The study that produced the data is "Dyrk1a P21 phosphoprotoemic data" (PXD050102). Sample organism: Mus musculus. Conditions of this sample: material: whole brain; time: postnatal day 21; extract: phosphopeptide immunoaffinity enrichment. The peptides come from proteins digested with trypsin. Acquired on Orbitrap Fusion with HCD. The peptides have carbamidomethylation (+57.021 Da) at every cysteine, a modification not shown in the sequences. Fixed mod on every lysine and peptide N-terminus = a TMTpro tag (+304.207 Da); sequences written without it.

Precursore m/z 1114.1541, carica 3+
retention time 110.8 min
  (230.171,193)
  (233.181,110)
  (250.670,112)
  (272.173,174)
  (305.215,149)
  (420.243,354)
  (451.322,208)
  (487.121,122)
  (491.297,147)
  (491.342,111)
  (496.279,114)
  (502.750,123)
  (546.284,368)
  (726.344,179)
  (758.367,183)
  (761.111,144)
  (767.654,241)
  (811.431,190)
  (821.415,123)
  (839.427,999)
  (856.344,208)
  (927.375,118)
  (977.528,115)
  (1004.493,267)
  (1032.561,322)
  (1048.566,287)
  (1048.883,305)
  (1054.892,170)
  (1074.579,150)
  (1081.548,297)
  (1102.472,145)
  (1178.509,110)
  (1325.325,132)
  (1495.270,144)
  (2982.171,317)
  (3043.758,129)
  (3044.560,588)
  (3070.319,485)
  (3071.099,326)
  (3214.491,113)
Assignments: y2 (272.173), y10 (1102.472), b4 (726.344), b5 (839.427), y10-H3PO4 (1004.493), y10-H3PO4++ (502.750), b5-H2O (821.415), a5 (811.431), PPSLT internal (496.279), tag ion (305.215)
Plausible peptides:
1. SSCSLPPSLTTS(+79.97)TLASPS(+79.97)PPS(+79.97)SGHSTPR (unlikely, 20%)
2. SSCSLPPSLT(+79.97)TSTLASPS(+79.97)PPS(+79.97)SGHSTPR (unlikely, 15%)
The peaks do not settle the modification site.
Precursor neutral mass: 3339.440 Da